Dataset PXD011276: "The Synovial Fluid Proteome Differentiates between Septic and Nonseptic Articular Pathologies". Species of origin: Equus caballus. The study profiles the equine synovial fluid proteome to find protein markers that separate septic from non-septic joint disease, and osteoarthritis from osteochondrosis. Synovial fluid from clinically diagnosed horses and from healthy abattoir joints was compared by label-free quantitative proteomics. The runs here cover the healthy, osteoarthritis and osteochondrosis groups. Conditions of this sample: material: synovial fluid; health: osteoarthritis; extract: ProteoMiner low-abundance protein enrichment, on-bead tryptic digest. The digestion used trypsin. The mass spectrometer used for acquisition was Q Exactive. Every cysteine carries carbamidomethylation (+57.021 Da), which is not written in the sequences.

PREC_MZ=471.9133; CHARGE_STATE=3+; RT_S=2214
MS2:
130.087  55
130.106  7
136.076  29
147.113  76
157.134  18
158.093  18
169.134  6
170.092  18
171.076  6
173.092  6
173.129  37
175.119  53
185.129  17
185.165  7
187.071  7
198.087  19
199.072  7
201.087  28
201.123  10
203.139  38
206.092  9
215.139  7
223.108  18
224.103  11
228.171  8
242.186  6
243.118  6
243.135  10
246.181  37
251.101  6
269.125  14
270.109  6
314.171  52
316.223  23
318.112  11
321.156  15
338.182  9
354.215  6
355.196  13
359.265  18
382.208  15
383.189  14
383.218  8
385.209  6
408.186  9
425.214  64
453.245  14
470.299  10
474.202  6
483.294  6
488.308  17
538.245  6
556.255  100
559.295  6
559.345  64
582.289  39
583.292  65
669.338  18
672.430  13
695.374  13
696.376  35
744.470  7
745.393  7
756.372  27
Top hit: LKEGMVSIMSYR
Assignment confidence: 0.99
Also possible: none found
Mods: none
Molecular formula: C61H104N16O18S2
Calculated monoisotopic mass: 1412.7156 Da
Precursor error: +1.8 ppm
Cleavages seen: 8 of 11
Precursor neutral mass: 1412.718 Da
Stretches of unproven order: L1-K2, E3-M5
Peaks accounted for: y1 (175.119); y2 (338.182); y3 (425.214); y4 (556.255); y5 (669.338); y6 (756.372); b2 (242.186); b5 (559.295); b7 (745.393); y1-NH3 (158.093); y2-NH3 (321.156); y3-NH3 (408.186); y4-H2O (538.245); EGM internal (318.112); Imm-Y (136.076)